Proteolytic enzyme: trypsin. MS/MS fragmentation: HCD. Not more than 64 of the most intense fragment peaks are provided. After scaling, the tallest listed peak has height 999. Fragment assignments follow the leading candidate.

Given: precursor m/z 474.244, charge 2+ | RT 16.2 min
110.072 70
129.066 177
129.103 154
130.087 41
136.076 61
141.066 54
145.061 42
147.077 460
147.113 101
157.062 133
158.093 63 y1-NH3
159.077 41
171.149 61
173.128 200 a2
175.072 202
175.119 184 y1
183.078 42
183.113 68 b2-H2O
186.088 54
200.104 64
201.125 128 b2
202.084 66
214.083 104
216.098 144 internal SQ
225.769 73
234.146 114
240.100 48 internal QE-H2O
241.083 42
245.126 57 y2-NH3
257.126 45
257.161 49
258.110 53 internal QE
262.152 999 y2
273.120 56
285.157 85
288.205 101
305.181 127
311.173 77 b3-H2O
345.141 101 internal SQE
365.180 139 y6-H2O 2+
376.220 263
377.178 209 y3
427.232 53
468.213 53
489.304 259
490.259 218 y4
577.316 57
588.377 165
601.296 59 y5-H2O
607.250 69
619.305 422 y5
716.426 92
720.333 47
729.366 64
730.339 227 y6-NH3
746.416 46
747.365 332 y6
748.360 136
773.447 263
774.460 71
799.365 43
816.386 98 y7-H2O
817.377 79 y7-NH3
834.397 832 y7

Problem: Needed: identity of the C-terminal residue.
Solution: The residue is arginine (R).

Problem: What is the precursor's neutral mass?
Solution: 946.473 Da, i.e. (m/z − 1.00728) × 2.

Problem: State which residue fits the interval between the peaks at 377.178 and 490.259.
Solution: Peak-to-peak difference 113.081; matches leucine or isoleucine (L/I), residue mass 113.084.

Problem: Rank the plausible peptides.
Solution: ISQEIDSR [almost certain]

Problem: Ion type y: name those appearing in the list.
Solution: y1, y2, y3, y4, y5, y6 and y7.